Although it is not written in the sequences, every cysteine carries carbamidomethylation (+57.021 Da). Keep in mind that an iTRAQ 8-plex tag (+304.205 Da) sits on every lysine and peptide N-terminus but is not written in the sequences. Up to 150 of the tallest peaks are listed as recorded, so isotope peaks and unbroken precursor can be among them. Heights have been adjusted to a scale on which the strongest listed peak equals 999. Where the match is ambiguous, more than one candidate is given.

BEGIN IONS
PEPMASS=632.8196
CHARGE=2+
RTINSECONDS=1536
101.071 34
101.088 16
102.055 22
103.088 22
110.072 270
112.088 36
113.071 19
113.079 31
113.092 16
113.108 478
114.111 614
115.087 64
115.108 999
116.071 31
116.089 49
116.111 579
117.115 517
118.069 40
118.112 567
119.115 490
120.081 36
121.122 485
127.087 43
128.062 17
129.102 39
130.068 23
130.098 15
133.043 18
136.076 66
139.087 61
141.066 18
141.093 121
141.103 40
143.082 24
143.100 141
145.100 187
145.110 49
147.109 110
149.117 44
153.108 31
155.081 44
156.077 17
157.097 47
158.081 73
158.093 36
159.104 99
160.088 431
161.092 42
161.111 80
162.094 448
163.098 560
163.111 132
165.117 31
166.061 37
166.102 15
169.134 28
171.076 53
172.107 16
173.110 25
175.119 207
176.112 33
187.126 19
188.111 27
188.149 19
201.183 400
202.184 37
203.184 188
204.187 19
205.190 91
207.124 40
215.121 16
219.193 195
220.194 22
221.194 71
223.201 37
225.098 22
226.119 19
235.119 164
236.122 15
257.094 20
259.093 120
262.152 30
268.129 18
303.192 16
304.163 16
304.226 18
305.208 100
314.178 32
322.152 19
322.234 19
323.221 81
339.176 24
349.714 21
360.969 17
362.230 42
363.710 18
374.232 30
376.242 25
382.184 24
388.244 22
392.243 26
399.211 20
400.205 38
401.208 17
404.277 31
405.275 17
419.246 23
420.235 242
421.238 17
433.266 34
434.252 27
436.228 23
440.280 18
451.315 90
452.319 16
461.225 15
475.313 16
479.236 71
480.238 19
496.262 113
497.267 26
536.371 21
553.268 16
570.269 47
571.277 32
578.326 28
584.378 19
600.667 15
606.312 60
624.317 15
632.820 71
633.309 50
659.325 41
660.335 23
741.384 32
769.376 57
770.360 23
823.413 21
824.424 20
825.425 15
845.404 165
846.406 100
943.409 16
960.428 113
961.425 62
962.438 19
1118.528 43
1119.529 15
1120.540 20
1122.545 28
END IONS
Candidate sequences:
* DWYPHSR (0.99)
Precursor error: -4.5 ppm
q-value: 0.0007
Protein match: Heat shock protein beta-1 (HSPB1, P04792)
Location: 21-27
Species: Homo sapiens
Observed mass: 1263.625 Da
What each peak is:
imm H: 110.072
imm R-NH3: 112.088
reporter ion: 113.108
reporter ion: 114.111
reporter ion: 115.108
reporter ion: 116.111
reporter ion: 117.115
reporter ion: 118.112
reporter ion: 119.115
reporter ion: 121.122
imm Y: 136.076
y1-NH3: 158.093
y1: 175.119
y2: 262.152
internal-PHS: 322.152
y3-NH3: 382.184
a1: 392.243
y3: 399.211
b1: 420.235
b1 13C: 421.238
y4-NH3: 479.236
y4-NH3 13C: 480.238
y4: 496.262
y4 13C: 497.267
a2: 578.326
b2: 606.312
precursor-NH3 2+: 624.317
precursor 2+: 632.820
y5: 659.325
a3: 741.384
b3: 769.376
y6: 845.404
y6 13C: 846.406

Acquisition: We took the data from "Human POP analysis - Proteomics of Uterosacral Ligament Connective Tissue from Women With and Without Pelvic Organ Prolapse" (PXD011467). Biological source: Homo sapiens. Conditions of this sample: material: uterosacral ligament connective tissue. Protein cleavage by trypsin. Mass spectrometer used: Q Exactive.